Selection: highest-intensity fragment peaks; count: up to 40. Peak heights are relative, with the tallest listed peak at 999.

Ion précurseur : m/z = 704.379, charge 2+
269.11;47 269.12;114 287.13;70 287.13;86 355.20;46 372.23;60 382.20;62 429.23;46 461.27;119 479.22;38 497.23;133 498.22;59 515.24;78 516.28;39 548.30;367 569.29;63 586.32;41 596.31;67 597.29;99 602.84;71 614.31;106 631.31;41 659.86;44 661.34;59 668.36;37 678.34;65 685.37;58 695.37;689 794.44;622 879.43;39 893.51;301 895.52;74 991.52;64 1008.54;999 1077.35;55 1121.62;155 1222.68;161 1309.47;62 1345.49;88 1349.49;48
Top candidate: ANTLDVVFSTVNK
Assignment confidence: very strong, 99%
Other possibilities: none in contention
Monoisotopic mass: 1406.7405 Da; Matched intensity: 83%; Bond coverage: 8 of 12; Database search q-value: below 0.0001; Precursor neutral mass: 1406.743 Da
Labelled peaks:
  269.12 b3-H2O
  287.13 b3
  382.20 b4-H2O
  429.23 int TLDV
  461.27 y4
  497.23 b5-H2O
  498.22 b5-NH3
  515.24 b5
  548.30 y5
  586.32 a6
  596.31 b6-H2O
  597.29 b6-NH3
  602.84 y11-H2O^2
  614.31 b6
  659.86 y12-H2O^2
  678.34 y6-NH3
  695.37 y6
  794.44 y7
  893.51 y8
  991.52 y9-NH3
  1008.54 y9
  1121.62 y10
  1222.68 y11

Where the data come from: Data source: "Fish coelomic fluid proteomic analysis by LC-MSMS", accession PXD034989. Enzymatic digestion was performed using trypsin. The instrument used was timsTOF Pro.